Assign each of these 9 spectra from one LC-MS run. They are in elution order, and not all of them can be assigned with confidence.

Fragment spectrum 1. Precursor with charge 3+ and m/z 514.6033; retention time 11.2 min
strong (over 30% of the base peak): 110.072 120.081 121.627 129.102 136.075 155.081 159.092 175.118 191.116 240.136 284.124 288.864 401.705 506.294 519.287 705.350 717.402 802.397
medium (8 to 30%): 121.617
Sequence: INKTPGEPGEGTVSR
Conf.: highly likely
Elemental formula: C64H108N20O24 | Residues whose order the peaks leave open: I1-E7, G9-E10, G11-S14
Fragment assignments:
y1 175.118
internal-PGE 284.124
y8++ 401.705
y5 519.287
y7 705.350
y8 802.397

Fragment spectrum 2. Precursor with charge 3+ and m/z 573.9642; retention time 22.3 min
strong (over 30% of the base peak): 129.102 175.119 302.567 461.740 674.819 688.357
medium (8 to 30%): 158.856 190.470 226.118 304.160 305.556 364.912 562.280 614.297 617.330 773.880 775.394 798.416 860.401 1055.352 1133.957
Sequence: VVRDQAELRDSFER
Conf.: more likely than not
Fragment assignments:
y1 175.119
y3++ 226.118
y2 304.160
y7++ 461.740
y11-NH3++ 674.819
b7 798.416

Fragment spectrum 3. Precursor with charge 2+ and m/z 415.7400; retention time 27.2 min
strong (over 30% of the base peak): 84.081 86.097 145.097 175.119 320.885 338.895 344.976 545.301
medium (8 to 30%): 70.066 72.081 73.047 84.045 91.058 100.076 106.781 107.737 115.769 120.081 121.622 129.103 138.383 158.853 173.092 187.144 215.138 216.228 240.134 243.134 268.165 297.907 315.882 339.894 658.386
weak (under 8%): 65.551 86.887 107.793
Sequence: ATLEGLAR
Conf.: about even
Fragment assignments:
immonium E-H2O 84.045
immonium L/I 86.097
a2 145.097
b2 173.092
y1 175.119
b3-H2O 268.165
y5 545.301
y6 658.386

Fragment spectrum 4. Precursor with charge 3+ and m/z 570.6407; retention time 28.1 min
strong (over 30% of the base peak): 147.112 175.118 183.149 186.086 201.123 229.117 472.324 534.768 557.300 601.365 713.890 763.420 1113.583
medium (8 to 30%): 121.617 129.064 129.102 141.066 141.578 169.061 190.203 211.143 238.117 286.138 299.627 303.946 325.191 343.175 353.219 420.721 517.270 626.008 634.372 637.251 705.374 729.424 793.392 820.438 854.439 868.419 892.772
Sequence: VEGTPIPTGSHSTSIVK
Conf.: highly likely
Elemental formula: C74H124N20O26 | Residues whose order the peaks leave open: V1-E2, T4-I6, P7-H11, S12-V16
Fragment assignments:
y1-H2O 129.102
y1 147.112
a2 201.123
b2 229.117
b3 286.138
y11++ 557.300
y6 634.372
y11 1113.583
Likely interfering peptide: ANVIRDGQQQEILAR/3 at m/z 570.98, with y1 175.118, b2 186.086, y4 472.324, y5 601.365, y6 729.424, b8 854.439

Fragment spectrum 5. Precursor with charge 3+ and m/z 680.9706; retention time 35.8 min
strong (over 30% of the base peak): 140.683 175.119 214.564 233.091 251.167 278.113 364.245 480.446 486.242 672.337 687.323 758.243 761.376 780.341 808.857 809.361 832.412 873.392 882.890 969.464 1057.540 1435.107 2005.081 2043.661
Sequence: YNFGGETDTSHATEQLDR
Conf.: highly likely
Elemental formula: C85H125N25O34 | Residues whose order the peaks leave open: Y1-N2, G5-E6, T7-S10, T13-D17
Fragment assignments:
y1 175.119
b2 278.113
y12++ 687.323
y6 761.376
y14++ 780.341
y15++ 808.857
y15++ isotope 809.361
y7 832.412
y16-H2O++ 873.392
y8 969.464

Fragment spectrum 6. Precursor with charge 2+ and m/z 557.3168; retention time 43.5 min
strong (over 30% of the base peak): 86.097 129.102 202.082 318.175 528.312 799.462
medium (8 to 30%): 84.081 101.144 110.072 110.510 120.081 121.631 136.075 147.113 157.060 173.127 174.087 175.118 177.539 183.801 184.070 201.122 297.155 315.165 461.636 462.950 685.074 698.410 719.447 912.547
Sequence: NSLESPVLVR
Conf.: more likely than not
Fragment assignments:
immonium L/I 86.097
internal-SL-CO 173.127
a2 174.087
y1 175.118
b2-H2O 184.070
internal-SL 201.122
b2 202.082
b3-H2O 297.155
b3 315.165
y7 799.462
y8 912.547

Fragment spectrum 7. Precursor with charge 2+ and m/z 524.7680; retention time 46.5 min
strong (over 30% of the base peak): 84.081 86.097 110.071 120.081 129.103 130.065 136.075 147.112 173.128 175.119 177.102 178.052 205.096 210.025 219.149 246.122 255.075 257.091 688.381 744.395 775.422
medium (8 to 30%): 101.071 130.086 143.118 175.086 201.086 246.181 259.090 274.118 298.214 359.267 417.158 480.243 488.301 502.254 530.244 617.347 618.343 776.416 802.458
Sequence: unknown

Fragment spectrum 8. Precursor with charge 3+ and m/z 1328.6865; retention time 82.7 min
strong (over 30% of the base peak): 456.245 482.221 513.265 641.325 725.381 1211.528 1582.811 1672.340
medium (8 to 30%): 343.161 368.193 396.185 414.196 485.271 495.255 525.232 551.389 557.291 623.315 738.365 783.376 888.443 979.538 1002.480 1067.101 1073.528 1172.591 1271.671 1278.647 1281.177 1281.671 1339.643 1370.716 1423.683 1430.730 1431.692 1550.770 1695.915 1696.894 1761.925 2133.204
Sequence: no confident match

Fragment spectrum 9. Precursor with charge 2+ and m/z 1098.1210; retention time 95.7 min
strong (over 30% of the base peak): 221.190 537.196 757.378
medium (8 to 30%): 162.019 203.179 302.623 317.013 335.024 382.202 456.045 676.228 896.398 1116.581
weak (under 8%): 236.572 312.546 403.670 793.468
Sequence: unidentified

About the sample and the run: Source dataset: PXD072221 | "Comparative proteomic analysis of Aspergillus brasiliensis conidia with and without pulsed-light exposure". The sample material stems from Aspergillus brasiliensis CBS 101740. Recorded for this sample: strain: CBS 101740; material: conidia; treatment: untreated control; dose: 0 J/cm2. Digestion was done with trypsin. Analysis was carried out on Q Exactive HF.